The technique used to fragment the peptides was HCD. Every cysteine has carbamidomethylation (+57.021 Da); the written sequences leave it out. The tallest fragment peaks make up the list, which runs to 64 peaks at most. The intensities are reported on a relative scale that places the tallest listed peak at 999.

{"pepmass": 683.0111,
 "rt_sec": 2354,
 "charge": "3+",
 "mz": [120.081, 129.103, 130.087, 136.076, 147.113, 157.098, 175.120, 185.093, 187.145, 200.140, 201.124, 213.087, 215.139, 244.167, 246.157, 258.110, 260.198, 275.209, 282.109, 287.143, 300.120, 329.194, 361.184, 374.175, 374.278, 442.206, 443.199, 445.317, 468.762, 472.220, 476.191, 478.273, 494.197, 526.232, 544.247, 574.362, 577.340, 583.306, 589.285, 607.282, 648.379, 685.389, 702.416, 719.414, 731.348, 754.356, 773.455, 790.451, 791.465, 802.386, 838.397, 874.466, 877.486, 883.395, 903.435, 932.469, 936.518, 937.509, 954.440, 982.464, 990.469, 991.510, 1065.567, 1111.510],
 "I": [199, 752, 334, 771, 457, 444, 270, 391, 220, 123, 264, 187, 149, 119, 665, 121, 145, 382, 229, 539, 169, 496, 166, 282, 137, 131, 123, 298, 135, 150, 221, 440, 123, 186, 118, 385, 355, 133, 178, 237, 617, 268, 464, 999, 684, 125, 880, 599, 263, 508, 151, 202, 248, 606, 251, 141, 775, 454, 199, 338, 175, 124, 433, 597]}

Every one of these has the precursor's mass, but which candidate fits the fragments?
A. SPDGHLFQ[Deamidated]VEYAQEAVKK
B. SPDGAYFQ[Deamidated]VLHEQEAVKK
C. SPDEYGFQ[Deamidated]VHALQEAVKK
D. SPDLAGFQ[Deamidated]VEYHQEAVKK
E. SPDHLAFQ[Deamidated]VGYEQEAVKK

Which one? A, SPDGHLFQ[Deamidated]VEYAQEAVKK. Matches among the b and y ions: 20 for A, 9 for B, 9 for C, 9 for D and 9 for E.

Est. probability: 0.99
Identified fragments: [(773.455, "y7"), (936.518, "y8"), (136.076, "immonium Y"), (129.103, "y1-18"), (883.395, "b8"), (1111.510, "b10"), (702.416, "y6"), (147.113, "y1"), (157.098, "a2"), (1065.567, "y9"), (185.093, "b2"), (574.362, "y5"), (275.209, "y2"), (982.464, "b9"), (130.087, "y1-17"), (445.317, "y4"), (685.389, "y6-17"), (607.282, "b6"), (282.109, "b3-18"), (476.191, "b5-18"), (874.466, "y15^2+"), (120.081, "immonium F"), (213.087, "int PD"), (300.120, "b3"), (374.278, "y3"), (468.762, "y8^2+"), (583.306, "y15^3+"), (442.206, "b8^2+"), (754.356, "b7"), (494.197, "b5"), (258.110, "int QE")]